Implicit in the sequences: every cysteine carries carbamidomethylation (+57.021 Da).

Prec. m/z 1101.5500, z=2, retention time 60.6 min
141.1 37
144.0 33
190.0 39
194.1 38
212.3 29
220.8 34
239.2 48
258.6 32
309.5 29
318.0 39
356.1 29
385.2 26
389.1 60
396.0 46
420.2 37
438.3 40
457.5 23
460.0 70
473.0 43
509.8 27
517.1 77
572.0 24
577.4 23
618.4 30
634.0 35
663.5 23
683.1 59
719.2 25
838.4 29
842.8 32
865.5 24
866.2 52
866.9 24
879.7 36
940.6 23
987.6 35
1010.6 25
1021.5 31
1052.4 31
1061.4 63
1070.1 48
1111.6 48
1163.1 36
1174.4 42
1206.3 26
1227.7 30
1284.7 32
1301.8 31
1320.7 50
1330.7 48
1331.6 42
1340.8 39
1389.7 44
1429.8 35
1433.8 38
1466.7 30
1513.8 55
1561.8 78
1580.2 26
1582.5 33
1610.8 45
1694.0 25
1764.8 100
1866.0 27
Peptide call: GAAHTANFLLNASGGTTTPASSR
P(correct): 99%
Next best: none
PTMs: none
Share of listed intensity explained: 20%
Taxon: Danio rerio
Fragment assignments: 420.2 y(4) | 517.1 y(5) | 618.4 y(6) | 719.2 y(7) | 1021.5 y(11) | 1206.3 y(13) | 1694.0 y(17) | 1764.8 y(18) | 1866.0 y(19) | 438.3 b(5) | 663.5 b(14)^2+ | 838.4 y(17)-18^2+ | 865.5 b(9)-18

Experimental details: Source species: Danio rerio. The digesting enzyme was trypsin. MS/MS on LTQ Orbitrap, fragmentation by HCD. The fragment scans are low resolution (about ±0.5 m/z).